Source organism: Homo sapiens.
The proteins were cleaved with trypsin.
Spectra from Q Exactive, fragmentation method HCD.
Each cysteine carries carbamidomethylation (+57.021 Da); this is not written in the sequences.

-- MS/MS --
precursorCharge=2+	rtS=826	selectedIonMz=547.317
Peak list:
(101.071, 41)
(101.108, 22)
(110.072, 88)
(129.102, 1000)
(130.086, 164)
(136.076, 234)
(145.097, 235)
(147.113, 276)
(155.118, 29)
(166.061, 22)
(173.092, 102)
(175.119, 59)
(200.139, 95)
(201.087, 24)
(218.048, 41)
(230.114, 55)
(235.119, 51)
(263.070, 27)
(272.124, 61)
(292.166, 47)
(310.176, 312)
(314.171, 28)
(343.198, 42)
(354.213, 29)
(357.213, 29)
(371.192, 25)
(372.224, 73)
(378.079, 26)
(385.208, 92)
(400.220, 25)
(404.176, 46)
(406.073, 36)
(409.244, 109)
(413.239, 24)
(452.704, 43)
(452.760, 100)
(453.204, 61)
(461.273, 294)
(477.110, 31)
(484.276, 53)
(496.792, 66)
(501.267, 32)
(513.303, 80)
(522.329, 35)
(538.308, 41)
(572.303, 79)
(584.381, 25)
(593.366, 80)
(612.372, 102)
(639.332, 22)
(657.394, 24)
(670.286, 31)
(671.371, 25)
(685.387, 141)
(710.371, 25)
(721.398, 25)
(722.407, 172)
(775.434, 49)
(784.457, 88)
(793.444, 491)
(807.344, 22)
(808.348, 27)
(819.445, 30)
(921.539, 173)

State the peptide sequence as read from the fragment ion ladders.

Neutral precursor mass: 1092.619 Da, from m/z 547.317 at charge 2+.

y ladder as read from the C-terminus, with water plus a proton (19.018) as the base:
y1 147.113: +128.095 = K
y2 310.176: +163.063 = Y
y3 409.244: +99.068 = V
y4 522.329: +113.085 = L/I
y5 593.366: +71.037 = A
y6 722.407: +129.041 = E
y7 793.444: +71.037 = A
y8 921.539: +128.095 = K
The gap from the last y ion to the whole peptide (MH+) is 172.09, which corresponds to perhaps A + T (order unknown)

b ladder, starting at 1.007 for a proton, read from the N-terminus:
b2 173.092: +172.085 = perhaps A + T (order unknown)
b4 372.224: +199.132 = perhaps A + K (order unknown)
b5 501.267: +129.043 = E
b6 572.303: +71.036 = A
b7 685.387: +113.084 = L/I
b8 784.457: +99.070 = V
Step from the last b ion to MH+ less water: 291.16 = perhaps K + Y (order unknown)

From these steps alone: (172.085 Da)KAEALVYK. L is written for L/I.

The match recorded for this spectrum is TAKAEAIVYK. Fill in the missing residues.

TA weighs 172.085, for the gap of 172.085.
Its calculated mass is 1092.618 Da, and the precursor gives 1092.619.

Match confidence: near certain
Marked peaks: [(101.108, "immonium K"), (129.102, "y(1)-H2O"), (130.086, "y(1)-NH3"), (136.076, "immonium Y"), (145.097, "a(2)"), (147.113, "y(1)"), (173.092, "b(2)"), (200.139, "internal AK"), (201.087, "internal AE"), (272.124, "internal AEA"), (292.166, "y(2)-H2O"), (310.176, "y(2)"), (314.171, "internal EAI"), (343.198, "b(7)++"), (354.213, "b(4)-H2O"), (372.224, "b(4)"), (385.208, "internal AEAI"), (400.220, "internal AKAE"), (409.244, "y(3)"), (413.239, "internal EAIV"), (452.760, "y(8)-NH3++"), (461.273, "y(8)++"), (496.792, "y(9)++"), (501.267, "b(5)"), (522.329, "y(4)"), (538.308, "prec-H2O++"), (572.303, "b(6)"), (593.366, "y(5)"), (657.394, "a(7)"), (685.387, "b(7)"), (722.407, "y(6)"), (775.434, "y(7)-H2O"), (784.457, "b(8)"), (793.444, "y(7)"), (921.539, "y(8)")]